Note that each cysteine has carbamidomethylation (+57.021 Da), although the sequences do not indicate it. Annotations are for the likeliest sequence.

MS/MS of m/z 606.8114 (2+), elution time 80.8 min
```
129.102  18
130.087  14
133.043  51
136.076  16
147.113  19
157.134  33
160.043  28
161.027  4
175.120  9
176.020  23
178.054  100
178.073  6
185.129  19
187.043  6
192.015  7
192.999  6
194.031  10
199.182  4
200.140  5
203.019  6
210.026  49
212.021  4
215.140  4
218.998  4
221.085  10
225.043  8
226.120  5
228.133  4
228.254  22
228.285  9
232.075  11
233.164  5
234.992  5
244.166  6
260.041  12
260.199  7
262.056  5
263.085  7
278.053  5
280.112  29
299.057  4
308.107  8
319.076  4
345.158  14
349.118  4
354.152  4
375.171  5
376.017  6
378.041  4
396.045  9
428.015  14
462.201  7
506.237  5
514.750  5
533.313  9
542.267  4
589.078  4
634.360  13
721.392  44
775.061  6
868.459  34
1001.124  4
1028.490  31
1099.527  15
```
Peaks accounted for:
- 133.043: C(cam) immonium
- 721.392: y6
- 868.459: y7
- 157.134: a2
- 1028.490: y8
- 147.113: y1
- 185.129: b2
- 129.102: y1-H2O
- 1099.527: y9
- 345.158: b3
- 130.087: y1-NH3
- 634.360: y5
- 533.313: y4
- 260.199: y2
- 462.201: STCL internal
- 514.750: y8²⁺
- 375.171: TCL internal
- 506.237: y8-NH3²⁺
- 349.118: STC internal
Proposed sequence: LACFSTCLLK
Estimated confidence: very strong, 99%
PTMs: only the fixed ones
Elemental formula: C53H89N13O15S2
Calculated mass: 1211.6043 Da
Residues the ladder does not order: C7-L8

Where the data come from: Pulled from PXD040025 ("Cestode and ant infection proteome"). The sample derives from Temnothorax nylanderi. The peptides result from digestion with trypsin. Which instrument and fragmentation? Q Exactive HF and HCD.